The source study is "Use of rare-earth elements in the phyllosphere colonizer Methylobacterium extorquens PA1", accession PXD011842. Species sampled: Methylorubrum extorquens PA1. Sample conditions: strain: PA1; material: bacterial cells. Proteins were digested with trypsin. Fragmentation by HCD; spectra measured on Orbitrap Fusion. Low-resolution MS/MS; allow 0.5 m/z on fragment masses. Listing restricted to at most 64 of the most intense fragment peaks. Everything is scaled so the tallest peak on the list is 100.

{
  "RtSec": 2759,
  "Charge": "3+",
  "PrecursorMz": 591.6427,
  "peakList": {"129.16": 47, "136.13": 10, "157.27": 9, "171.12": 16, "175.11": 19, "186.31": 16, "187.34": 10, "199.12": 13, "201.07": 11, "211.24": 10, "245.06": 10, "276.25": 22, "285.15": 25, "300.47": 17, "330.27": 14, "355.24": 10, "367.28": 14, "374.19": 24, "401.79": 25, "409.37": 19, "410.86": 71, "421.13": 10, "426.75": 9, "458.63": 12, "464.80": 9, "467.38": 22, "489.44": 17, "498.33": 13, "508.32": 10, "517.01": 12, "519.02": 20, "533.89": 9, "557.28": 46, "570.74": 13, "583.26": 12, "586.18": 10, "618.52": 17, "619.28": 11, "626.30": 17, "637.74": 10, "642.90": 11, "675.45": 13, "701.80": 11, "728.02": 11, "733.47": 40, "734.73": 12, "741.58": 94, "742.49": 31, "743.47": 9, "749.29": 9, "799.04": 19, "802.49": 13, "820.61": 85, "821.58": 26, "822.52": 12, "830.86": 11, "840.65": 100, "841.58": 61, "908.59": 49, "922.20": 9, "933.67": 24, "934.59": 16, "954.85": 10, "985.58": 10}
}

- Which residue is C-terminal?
  R, arginine.

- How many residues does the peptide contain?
  16 residues long.

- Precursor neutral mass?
  Multiplying (m/z − 1.00728) by 3 gives a neutral mass of 1771.906 Da.

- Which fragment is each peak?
  489.44 = y4; 618.52 = y5 +E; 733.47 = y6 +D; 820.61 = y7 +S; 410.86 = y7^2; 933.67 = y8 +I; 467.38 = y8^2; 517.01 = y9^2 +V; 741.58 = b7; 840.65 = b8 +V; 421.13 = b8^2; 642.90 = b12^2; 157.27 = y1-H2O; 802.49 = y7-H2O; 129.16 = a1; 742.49 = b7 13C; 821.58 = y7 13C; 841.58 = b8 13C; 934.59 = y8 13C

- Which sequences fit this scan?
  1) RLDLAGDVISDEDKAR, confident

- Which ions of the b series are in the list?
  b7, b8 and b12.